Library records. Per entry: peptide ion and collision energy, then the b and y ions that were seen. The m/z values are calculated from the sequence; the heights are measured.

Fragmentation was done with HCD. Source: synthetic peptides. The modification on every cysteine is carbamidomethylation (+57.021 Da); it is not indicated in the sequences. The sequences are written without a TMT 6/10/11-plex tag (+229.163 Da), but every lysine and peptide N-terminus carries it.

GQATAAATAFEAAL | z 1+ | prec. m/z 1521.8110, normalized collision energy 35
287.192(17) <b1>
415.250(44) <b2>
486.287(42) <b3>
587.335(72) <b4>
658.372(94) <b5>
729.409(100) <b6>
800.446(64) <b7>
901.494(44) <b8>
972.531(27) <b9>
1119.600(12) <b10>
1248.642(14) <b11>
1319.679(7) <b12>

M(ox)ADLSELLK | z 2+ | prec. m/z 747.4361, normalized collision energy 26
376.276(66) <y1>
377.206(26) <b1>
448.243(10) <b2>
489.360(31) <y2>
563.270(63) <b3>
602.444(35) <y3>
676.354(15) <b4>
731.486(16) <y4>
763.386(7) <b5>
818.518(37) <y5>
892.428(24) <b6>
931.603(100) <y6>
1005.512(20) <b7>
1046.630(19) <y7>
1117.667(38) <y8>
1118.596(25) <b8>

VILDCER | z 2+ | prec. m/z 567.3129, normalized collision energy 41
175.119(94) <y1>
304.162(10) <y2>
329.239(83) <b1>
442.323(56) <b2>
464.192(100) <y3>
555.407(27) <b3>
579.219(10) <y4>
670.434(76) <b4>
692.303(15) <y5>
805.387(30) <y6>
830.464(9) <b5>

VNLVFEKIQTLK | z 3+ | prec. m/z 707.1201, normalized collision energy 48
329.239(56) <b1>
376.276(61) <y1>
443.282(100) <b2>
489.360(24) <y2>
556.366(67) <b3>
590.407(20) <y3>
644.905(7) <b7²⁺>
655.434(45) <b4>
718.466(12) <y4>
802.502(19) <b5>
831.550(8) <y5>
931.545(17) <b6>

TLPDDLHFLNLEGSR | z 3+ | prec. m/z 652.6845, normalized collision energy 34
175.119(8) <y1>
319.172(13) <y3>
331.218(10) <b1>
444.302(27) <b2>
448.215(5) <y4>
511.279(24) <b7²⁺>
536.780(12) <y9²⁺>
561.299(8) <y5>
584.814(8) <b8²⁺>
593.322(3) <y10²⁺>
656.382(12) <b4>
675.342(26) <y6>
698.377(3) <b10²⁺>
756.876(2) <y13²⁺>
771.409(100) <b5>
788.426(49) <y7>
884.493(60) <b6>
935.495(69) <y8>
1021.552(2) <b7>
1072.553(9) <y9>
1185.637(1) <y10>
1512.744(1) <y13>

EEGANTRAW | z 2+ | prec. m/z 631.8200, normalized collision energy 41
205.097(73) <y1>
276.134(18) <y2>
359.213(45) <b1>
432.235(7) <y3>
488.255(43) <b2>
494.256(36) <b7²⁺>
529.775(11) <b8²⁺>
533.283(12) <y4>
545.277(64) <b3>
616.314(96) <b4>
647.326(11) <y5>
718.363(24) <y6>
730.357(100) <b5>
775.385(80) <y7>
831.405(35) <b6>
904.427(64) <y8>

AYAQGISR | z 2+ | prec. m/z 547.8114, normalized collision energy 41
175.119(70) <y1>
262.151(8) <y2>
301.207(46) <b1>
432.257(17) <y4>
464.271(40) <b2>
535.308(47) <b3>
560.315(5) <y5>
631.352(19) <y6>
663.366(38) <b4>
720.388(100) <b5>
794.416(34) <y7>
920.504(18) <b7>